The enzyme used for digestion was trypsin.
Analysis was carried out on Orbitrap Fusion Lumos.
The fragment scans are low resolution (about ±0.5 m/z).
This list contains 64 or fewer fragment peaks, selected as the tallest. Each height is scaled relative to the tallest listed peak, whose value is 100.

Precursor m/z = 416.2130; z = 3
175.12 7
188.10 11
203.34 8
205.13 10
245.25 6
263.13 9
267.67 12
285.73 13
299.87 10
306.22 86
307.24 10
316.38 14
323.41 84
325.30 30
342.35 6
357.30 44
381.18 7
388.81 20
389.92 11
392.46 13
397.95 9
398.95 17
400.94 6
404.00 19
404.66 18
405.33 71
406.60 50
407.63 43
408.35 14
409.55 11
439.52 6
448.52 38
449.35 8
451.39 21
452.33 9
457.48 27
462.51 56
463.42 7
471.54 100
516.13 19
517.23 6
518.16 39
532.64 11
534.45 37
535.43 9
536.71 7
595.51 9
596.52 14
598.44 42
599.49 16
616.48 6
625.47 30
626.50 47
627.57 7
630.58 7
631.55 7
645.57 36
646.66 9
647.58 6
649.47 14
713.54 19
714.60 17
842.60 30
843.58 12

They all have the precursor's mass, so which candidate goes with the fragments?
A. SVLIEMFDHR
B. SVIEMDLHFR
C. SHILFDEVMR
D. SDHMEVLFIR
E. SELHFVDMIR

Option: C; peptide: SHILFDEVMR.

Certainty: 99%
Peak labels: y1 175.12, y3^2+ 203.34, b5^2+ 299.87, y2 306.22, y5-18^2+ 316.38, y5^2+ 325.30, b6^2+ 357.30, y6^2+ 398.95, y3 405.33, b4 451.39, b4 13C 452.33, b8-18^2+ 462.51, b8^2+ 471.54, y4 534.45, y4 13C 535.43, b5 598.44, b5 13C 599.49, y5 649.47, b6 713.54, b7 842.60, b7 13C 843.58